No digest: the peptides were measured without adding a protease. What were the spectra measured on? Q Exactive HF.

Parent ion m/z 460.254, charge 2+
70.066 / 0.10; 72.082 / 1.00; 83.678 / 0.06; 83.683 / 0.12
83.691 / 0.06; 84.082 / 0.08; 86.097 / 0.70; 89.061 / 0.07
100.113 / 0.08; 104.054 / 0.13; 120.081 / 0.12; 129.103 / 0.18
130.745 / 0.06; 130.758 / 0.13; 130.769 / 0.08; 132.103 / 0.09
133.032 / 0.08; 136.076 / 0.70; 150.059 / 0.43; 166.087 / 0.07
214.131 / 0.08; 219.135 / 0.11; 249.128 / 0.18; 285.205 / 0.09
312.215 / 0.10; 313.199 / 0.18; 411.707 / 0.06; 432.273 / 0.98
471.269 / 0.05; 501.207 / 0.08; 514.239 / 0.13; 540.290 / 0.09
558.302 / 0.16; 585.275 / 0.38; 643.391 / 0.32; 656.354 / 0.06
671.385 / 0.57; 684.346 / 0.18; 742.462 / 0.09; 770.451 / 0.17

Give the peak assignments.
150.059 [y1]; 249.128 [y2]; 214.131 [b2]; 471.269 [b5]; 558.302 [b6]; 671.385 [b7]; 770.451 [b8]; 540.290 [b6-H2O]; 643.391 [a7]; 742.462 [a8]; 72.082 [immonium V]; 86.097 [immonium L/I]; 104.054 [immonium M]

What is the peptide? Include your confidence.
GRTGVSIVM (very high)

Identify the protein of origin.
Alpha-1,3-mannosyl-glycoprotein 4-beta-N-acetylglucosaminyltransferase A (MGAT4A, Q9UM21), residues 131 to 139.

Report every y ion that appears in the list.
y1 and y2.

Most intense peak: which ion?
m/z 72.082 is immonium V: the immonium ion of valine.